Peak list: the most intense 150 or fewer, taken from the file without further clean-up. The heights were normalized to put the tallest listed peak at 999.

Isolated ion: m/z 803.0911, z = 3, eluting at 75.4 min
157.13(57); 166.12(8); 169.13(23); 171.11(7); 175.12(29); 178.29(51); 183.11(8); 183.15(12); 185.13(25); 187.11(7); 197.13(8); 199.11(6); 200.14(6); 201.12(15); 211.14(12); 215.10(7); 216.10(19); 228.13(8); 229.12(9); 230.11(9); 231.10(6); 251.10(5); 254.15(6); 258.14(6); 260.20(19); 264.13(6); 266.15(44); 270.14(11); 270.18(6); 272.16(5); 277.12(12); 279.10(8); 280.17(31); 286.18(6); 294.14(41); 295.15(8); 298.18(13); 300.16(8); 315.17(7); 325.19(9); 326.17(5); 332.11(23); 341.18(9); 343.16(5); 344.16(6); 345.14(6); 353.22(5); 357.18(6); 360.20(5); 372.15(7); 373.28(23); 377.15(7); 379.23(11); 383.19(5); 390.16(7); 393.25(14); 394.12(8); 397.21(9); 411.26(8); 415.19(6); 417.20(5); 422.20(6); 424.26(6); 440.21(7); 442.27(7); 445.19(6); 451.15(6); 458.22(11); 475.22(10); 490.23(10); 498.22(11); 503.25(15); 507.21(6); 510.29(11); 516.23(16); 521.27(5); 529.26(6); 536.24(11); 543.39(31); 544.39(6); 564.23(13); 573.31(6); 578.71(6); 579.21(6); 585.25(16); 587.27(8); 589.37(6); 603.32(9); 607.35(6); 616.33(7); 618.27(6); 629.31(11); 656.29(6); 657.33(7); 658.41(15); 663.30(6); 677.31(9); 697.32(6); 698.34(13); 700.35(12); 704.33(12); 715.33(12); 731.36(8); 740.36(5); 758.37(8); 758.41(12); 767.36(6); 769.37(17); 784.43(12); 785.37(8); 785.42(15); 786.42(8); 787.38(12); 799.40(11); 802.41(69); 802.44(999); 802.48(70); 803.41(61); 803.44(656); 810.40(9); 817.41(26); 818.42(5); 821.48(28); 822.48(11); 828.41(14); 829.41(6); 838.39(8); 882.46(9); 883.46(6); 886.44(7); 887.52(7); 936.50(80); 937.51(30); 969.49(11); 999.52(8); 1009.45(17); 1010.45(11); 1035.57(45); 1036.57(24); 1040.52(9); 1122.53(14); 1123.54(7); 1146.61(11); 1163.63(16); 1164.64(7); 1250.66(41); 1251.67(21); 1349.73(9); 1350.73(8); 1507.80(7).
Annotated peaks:
260.20 y2
373.28 y3
543.39 y5
658.41 y6
821.48 y7
936.50 y8
1035.57 y9
1163.63 y10
1250.66 y11
1349.73 y12
1507.80 y14
185.13 b2
286.18 b3
516.23 b5
629.31 b6
700.35 b7
787.38 b8
1146.61 y10-NH3
573.31 y10-H2O^2
383.19 b4-H2O
498.22 b5-H2O
769.37 b8-H2O
882.46 b9-H2O
969.49 b10-H2O
1040.52 b11-H2O
157.13 a2
254.15 internal-IAS-H2O
258.14 internal-SAV
272.16 internal-IAS
300.16 internal-DIA
315.17 internal-VSQ
332.11 internal-TDD
343.16 internal-QVD
394.12 internal-DYD
445.19 internal-ITDD
451.15 internal-DYDG
544.39 y5 isotope
822.48 y7 isotope
883.46 b9-H2O isotope
937.51 y8 isotope
1036.57 y9 isotope
1164.64 y10 isotope
1251.67 y11 isotope
1350.73 y12 isotope
Matches:
#1 AITDDIASLSAVSQVDYDGIILK	99%
Formula: C106H175N25O38
Theoretical neutral mass: 2406.2530 Da
Precursor mass error: -0.6 ppm
Bond coverage: 17 of 22
Source protein: Protein HemX (hemX, P09127)
Position in protein: 183-205
Organism: Escherichia coli
Observed mass: 2406.251 Da

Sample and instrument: In terms of species, the sample is from Escherichia coli. Conditions of this sample: run type: fraction series; strain: K12; material: affinity pull-down eluate from cell lysate; genotype: SPA-tagged nusG; treatment: anti-FLAG pull-down, bait NusG; extract: sulfo-SDA crosslinked tryptic peptides, peptide size exclusion fraction; fraction: SEC fraction 07. enzyme=trypsin. Which instrument? Orbitrap Fusion Lumos.